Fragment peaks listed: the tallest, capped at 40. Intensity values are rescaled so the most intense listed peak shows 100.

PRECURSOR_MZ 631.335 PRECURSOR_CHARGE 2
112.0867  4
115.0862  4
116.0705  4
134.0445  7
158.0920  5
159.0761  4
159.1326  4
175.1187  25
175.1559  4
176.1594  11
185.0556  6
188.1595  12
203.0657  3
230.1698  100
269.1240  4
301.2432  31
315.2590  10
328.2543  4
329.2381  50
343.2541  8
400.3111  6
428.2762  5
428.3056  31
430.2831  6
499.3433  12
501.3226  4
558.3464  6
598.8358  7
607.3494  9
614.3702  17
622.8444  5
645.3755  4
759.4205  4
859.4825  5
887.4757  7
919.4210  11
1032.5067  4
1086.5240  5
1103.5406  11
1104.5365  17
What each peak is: 175.1187 y_1 +R | 919.4210 y_10 | 343.2541 b_1 +[TMT6plex]-I | 430.2831 b_2 +S | 501.3226 b_3 +A | 558.3464 b_4 +G | 645.3755 b_5 +S | 759.4205 b_7 +GG | 887.4757 b_8 +Q | 158.0920 y_1-NH3 | 315.2590 a_1 | 859.4825 a_8 | 112.0867 imm R-NH3 | 230.1698 intact tag
Top candidate: [TMT6plex]-ISAGSGGQAER
Assignment confidence: 0.90
Close rivals: -
Mods: a TMT 6/10/11-plex tag on the N-terminus
Molecular formula: C48[13C]4H89N16[15N]O19
Bond coverage: 8 of 10
From protein: Apolipoprotein L3 (APOL3, O95236)
Location: 314-324
Protein's organism: Homo sapiens
Observed mass: 1260.655 Da

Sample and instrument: Species sampled: Homo sapiens. Experimental condition: strain: KKU-100; material: biliary tract cancer cells; extract: whole proteome. Cleaved with trypsin. Data were collected on Q Exactive.